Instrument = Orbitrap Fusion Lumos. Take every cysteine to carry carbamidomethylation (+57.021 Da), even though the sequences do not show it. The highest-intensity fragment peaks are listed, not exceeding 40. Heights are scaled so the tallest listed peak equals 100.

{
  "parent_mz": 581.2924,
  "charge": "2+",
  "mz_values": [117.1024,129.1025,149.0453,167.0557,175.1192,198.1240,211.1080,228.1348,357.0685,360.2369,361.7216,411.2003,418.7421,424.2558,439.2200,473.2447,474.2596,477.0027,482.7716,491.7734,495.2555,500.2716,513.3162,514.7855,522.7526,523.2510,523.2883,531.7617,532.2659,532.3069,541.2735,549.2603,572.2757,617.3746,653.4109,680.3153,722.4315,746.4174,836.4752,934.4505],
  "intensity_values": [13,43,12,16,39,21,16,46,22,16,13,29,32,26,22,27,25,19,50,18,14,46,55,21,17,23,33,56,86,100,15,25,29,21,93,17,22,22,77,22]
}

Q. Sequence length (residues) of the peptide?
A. 10 residues.

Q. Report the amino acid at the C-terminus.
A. Lysine, written K.

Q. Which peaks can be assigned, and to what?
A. {"360.2369": "y(3) +GRK", "653.4109": "y(6) +PPV", "934.4505": "y(8) +NS(+79.97)", "531.7617": "y(9)^2 +Q", "228.1348": "b(2) +VQ", "129.1025": "y(1)-18", "722.4315": "y(7)-98", "361.7216": "y(7)-98^2", "836.4752": "y(8)-98", "418.7421": "y(8)-98^2", "482.7716": "y(9)-98^2", "522.7526": "y(9)-18^2", "523.2510": "y(9)-17^2", "211.1080": "b(2)-17", "411.2003": "b(4)-98", "532.3069": "prec-98^2"}

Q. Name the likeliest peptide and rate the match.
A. VQNS(+79.97)PPVGRK, almost certain, 99%

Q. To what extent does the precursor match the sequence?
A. The mass error is -0.1 ppm, as the calculated m/z is 581.2924.

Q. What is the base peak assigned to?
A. Ion prec-98^2 is the peak at m/z 532.3069: the whole peptide after loss of phosphoric acid.

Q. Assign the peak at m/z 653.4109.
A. m/z 653.4109 = y(6); the last 6 residues (PPVGRK), charge 1+.